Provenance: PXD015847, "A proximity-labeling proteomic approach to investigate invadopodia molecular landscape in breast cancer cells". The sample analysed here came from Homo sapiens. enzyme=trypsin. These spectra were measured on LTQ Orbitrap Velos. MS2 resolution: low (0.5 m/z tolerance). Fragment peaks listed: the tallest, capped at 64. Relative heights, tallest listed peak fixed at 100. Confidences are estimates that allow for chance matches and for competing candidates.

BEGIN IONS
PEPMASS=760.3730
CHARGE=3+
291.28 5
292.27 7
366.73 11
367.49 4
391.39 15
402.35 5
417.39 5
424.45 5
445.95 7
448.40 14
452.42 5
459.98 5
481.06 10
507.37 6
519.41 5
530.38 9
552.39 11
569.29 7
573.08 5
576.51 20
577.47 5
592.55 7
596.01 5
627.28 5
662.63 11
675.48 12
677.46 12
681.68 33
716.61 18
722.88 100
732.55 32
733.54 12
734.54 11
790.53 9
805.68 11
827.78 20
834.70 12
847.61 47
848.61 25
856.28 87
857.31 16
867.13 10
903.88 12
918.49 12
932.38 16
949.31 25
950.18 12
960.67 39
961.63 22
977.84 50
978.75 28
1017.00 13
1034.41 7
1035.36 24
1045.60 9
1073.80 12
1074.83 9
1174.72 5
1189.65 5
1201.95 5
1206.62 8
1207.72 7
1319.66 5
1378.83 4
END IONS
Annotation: 391.39 y3 +PFK; 576.51 y4 +K[+57.0215]; 675.48 y5 +V; 732.55 y6 +G; 847.61 y7 +D; 424.45 y7++; 960.67 y8 +L; 481.06 y8++; 1073.80 y9 +I; 1201.95 y10 +Q; 681.68 y11++ +C[+57.0215]; 856.28 y13++ +WY; 949.31 y14++ +W; 977.84 y15++ +G; 569.29 b5; 918.49 b7 +WY; 1206.62 b9 +C[+57.0215]Q; 1319.66 b10 +I; 592.55 y10-H2O++; 552.39 b5-NH3; 1189.65 b9-NH3; 577.47 y4 M+1; 733.54 y6 M+1; 848.61 y7 M+1; 961.63 y8 M+1; 1074.83 y9 M+1; 1207.72 b9 M+1
Candidates:
#1 NPNGWWYC[+57.0215]QILDGVK[+57.0215]PFK (0.60)
#2 NPNGWWYC[+57.0215]QILD[+57.0215]GVKPFK (0.05)
#3 NPNGWWYC[+57.0215]QILDGVKPFK[+57.0215] (0.05)
Precursor neutral mass: 2278.097 Da